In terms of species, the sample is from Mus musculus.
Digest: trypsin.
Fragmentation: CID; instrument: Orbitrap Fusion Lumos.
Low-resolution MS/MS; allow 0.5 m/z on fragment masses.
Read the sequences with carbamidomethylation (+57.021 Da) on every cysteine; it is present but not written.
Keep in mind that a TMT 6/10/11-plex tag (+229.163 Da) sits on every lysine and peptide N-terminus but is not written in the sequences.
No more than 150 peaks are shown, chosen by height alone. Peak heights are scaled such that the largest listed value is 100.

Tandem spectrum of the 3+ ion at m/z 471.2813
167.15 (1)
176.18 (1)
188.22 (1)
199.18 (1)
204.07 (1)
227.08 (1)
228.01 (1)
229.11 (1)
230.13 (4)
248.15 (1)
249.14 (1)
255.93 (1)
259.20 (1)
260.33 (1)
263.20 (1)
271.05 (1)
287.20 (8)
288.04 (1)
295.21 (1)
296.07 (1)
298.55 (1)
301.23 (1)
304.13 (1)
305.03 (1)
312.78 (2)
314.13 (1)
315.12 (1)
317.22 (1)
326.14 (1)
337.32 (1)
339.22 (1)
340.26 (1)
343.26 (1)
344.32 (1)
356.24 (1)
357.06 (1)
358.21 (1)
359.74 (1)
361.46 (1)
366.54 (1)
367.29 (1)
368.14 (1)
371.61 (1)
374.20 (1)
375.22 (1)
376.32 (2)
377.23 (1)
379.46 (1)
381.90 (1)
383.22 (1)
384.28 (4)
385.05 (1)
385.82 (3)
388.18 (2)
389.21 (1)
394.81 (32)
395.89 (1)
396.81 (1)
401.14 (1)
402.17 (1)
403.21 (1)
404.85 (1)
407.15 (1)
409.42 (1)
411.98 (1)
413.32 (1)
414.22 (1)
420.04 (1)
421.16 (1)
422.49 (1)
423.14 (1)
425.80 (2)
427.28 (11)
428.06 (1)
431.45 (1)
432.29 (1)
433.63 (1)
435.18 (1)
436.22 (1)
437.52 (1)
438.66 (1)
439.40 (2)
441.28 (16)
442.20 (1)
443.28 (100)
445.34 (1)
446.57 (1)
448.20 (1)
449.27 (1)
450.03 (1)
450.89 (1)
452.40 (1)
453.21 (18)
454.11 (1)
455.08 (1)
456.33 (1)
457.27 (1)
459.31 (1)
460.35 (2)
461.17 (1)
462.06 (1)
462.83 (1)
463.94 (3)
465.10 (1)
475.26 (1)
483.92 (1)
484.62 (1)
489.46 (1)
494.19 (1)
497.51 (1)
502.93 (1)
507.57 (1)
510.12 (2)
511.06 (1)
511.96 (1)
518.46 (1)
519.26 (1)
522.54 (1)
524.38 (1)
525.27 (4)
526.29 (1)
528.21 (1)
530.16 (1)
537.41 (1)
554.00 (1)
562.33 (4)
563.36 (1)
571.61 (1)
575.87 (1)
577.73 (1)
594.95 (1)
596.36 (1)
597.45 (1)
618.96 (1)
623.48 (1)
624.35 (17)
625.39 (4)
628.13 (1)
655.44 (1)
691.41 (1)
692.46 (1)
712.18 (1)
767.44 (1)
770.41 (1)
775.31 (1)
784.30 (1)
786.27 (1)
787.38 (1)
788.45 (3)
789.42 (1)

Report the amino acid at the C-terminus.
Lysine (K)

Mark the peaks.
m/z 376.32: y1
m/z 562.33: y3
m/z 788.45: y5
m/z 394.81: y5^2
m/z 525.27: b3
m/z 624.35: b4
m/z 312.78: b4^2
m/z 425.80: b6^2
m/z 385.82: y5-18^2
m/z 377.23: y1 iso1
m/z 526.29: b3 iso1
m/z 563.36: y3 iso1
m/z 625.39: b4 iso1
m/z 789.42: y5 iso1

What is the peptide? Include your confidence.
ASHVPESVK - 99%

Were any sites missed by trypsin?
Zero missed sites.

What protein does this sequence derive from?
3'(2'),5'-bisphosphate nucleotidase 1 (Bpnt1, Q9Z0S1), residues 295 to 303.

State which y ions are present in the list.
y1, y3 and y5.

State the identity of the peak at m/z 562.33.
The identity of the m/z 562.33 peak is y3: the last 3 residues (SVK), charge 1+.